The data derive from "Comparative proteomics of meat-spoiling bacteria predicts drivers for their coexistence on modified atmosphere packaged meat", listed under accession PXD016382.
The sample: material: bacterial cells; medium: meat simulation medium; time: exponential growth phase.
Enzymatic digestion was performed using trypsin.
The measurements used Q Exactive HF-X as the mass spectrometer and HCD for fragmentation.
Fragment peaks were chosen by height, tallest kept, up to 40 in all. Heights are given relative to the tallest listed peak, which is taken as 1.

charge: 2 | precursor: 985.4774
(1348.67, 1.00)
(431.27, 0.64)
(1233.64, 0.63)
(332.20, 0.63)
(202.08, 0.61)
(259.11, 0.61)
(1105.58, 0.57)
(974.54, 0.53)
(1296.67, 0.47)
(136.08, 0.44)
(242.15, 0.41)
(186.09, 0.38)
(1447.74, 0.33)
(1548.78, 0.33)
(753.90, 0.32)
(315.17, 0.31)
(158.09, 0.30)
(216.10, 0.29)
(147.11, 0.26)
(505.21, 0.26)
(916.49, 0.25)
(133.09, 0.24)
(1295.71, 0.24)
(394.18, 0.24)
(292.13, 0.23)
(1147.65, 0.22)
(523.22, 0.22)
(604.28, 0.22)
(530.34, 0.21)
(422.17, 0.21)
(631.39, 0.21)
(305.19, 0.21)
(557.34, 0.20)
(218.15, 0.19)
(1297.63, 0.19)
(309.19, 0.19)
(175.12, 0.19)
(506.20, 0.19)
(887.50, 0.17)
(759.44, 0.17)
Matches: {"NSGYTVDGAMSQQTVVNAK": 0.99}
Formula: C81H132N24O31S
Mass error: +9.7 ppm
Intensity explained: 75%
Bond coverage: 16 of 18
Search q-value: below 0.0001
Peak labels: {"y1": 147.11, "y2": 218.15, "y3": 332.20, "y4": 431.27, "y5": 530.34, "y6": 631.39, "y7": 759.44, "y8": 887.50, "y9": 974.54, "y10": 1105.58, "y12": 1233.64, "y13": 1348.67, "y14": 1447.74, "y15": 1548.78, "b2": 202.08, "b3": 259.11, "b4": 422.17, "b5": 523.22, "y3-NH3": 315.17, "b5-H2O": 505.21, "b5-NH3": 506.20, "b6-H2O": 604.28, "a4": 394.18, "NA-CO internal": 158.09, "NA internal": 186.09, "SQ internal": 216.10, "imm. Y": 136.08}